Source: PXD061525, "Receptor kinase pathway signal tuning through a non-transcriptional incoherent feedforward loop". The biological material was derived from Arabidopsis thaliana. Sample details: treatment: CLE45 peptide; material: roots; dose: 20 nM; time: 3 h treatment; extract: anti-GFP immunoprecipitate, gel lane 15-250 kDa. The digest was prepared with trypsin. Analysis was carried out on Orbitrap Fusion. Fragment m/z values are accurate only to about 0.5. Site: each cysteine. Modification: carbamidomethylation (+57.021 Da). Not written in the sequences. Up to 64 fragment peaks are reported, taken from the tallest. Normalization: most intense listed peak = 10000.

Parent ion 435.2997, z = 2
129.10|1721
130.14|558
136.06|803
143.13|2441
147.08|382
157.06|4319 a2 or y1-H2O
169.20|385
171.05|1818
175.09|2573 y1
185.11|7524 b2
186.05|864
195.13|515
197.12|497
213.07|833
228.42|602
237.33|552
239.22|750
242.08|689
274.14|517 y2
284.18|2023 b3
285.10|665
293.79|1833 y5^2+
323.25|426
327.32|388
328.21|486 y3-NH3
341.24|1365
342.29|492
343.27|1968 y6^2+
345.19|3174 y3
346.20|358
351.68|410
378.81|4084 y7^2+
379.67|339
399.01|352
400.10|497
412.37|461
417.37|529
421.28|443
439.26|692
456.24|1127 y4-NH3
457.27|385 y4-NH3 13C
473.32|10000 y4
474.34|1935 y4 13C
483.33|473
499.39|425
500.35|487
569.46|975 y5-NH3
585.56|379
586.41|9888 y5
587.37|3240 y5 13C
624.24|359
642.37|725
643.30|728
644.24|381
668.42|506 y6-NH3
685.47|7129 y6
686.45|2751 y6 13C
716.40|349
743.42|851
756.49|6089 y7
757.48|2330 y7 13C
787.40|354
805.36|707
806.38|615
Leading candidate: IAVIKAVR (almost certain, 99%)
Modifications: none
Molecular formula: C40H76N12O9
Calculated mass: 868.5858 Da
Mass error: -1.1 ppm
Cleavages seen: 7 of 7
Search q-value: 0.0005
Observed mass: 868.585 Da